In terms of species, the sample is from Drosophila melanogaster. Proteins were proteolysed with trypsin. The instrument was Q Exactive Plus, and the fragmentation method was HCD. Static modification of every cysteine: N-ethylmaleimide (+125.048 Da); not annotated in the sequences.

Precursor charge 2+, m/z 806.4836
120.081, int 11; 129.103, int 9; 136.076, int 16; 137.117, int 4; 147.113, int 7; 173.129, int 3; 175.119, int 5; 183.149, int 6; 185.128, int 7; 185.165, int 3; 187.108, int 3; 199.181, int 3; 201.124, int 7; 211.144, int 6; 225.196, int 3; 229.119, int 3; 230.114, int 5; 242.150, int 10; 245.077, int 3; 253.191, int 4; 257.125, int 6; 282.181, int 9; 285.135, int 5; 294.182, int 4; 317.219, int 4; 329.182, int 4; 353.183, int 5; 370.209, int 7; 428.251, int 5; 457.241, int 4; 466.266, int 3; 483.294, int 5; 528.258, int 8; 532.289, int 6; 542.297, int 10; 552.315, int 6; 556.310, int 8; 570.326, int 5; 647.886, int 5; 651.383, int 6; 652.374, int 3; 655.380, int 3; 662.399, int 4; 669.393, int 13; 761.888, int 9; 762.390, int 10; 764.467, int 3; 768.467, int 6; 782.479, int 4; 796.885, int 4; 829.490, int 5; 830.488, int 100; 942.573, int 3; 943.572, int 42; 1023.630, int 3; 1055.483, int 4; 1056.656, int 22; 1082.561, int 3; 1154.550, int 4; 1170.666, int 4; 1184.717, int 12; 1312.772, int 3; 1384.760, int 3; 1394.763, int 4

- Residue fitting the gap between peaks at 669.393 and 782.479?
  Taking the difference yields 113.086, in agreement with leucine or isoleucine (L/I), residue mass 113.084.

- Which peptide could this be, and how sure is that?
  1) VSIQQIIPAGGLHIR[Label:13C(6)15N(4)] | 0.99

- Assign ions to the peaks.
  * 185.13 = y1
* 662.40 = y6
* 830.49 = y8
* 943.57 = y9
* 1056.66 = y10
* 1184.72 = y11
* 1312.77 = y12
* 187.11 = b2
* 428.25 = b4
* 556.31 = b5
* 669.39 = b6
* 782.48 = b7
* 282.18 = b3-H2O
* 651.38 = b6-H2O
* 652.37 = b6-NH3
* 764.47 = b7-H2O
* 173.13 = internal SI-CO
* 183.15 = internal IP-CO
* 201.12 = internal SI
* 211.14 = internal IP
* 242.15 = internal IQ
* 257.13 = internal QQ
* 329.18 = internal SIQ
* 370.21 = internal IQQ
* 457.24 = internal SIQQ
* 483.29 = internal IQQI

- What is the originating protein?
  RE07815p (Ugt317A1, Q9W228), residues 265 to 279.

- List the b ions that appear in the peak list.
  b2, b4, b5, b6 and b7.